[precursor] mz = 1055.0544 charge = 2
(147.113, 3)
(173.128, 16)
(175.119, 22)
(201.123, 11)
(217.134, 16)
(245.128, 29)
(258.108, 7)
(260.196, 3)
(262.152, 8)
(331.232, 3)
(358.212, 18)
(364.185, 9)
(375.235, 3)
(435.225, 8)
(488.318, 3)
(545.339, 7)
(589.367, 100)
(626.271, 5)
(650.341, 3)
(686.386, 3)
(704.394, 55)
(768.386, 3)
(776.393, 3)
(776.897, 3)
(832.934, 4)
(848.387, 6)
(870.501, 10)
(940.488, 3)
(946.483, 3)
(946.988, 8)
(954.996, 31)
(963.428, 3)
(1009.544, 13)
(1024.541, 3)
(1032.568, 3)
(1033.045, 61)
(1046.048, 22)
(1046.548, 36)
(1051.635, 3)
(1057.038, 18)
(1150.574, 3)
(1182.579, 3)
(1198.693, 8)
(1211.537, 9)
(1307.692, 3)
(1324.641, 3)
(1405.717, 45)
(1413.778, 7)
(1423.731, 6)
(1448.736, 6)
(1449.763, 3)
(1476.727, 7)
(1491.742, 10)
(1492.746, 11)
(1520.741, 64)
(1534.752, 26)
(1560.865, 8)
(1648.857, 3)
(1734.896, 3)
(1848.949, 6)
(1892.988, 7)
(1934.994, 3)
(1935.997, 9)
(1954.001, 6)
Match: TVPFLPLLGGC(cam)IDDTILSR with a sodium ion in place of a proton (+21.982 Da) (unlocalised)
Confidence: fairly high
Protein's organism: Homo sapiens
Ion assignments:
y1 +R 175.119
y2 +S 262.152
y3 +L 375.235
y4 +I 488.318
y5 +T 589.367
y6 +D 704.394
y14++ 776.393
y15++ +L 832.934
y17++ +PF 954.996
b2 +TV 201.123
b13 1405.717
b14 +D 1520.741
b18 1934.994
y3-NH3 358.212
y6-H2O 686.386
y11-NH3 1211.537
y14-NH3 1534.752
y17-NH3++ 946.483
a2 173.128
a14 1492.746
precursor-H2O++ 1046.048
precursor-NH3++ 1046.548
int. PF-CO 217.134
int. PF 245.128
y14++ iso1 776.897

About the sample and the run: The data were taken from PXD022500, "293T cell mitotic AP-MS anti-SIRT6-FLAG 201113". The sample material stems from Homo sapiens. The study asks how SIRT6 and the anaphase-promoting complex (APC/C) regulate each other during mitosis. HEK293T cells stably expressing FLAG-tagged SIRT6 or an empty vector were arrested in mitosis with paclitaxel, and anti-FLAG immunoprecipitates were analysed by affinity purification mass spectrometry to find SIRT6 interaction partners. Paclitaxel-arrested 293T cells lysed, anti-FLAG immunoprecipitation, SDS-PAGE, in-gel tryptic digestion; nano-LC C18 120 min gradient, Q Exactive HF-X DDA, ion trap CID MS/MS; Sequest HT/Proteome Discoverer and SAINT scoring. Sample conditions: strain: HEK293T; material: cells; treatment: paclitaxel (mitotic arrest); time: mitosis; medium: DMEM with 10% fetal bovine serum; extract: anti-FLAG immunoprecipitation, in-gel digest. The sample was digested using trypsin. Which fragmentation method? HCD.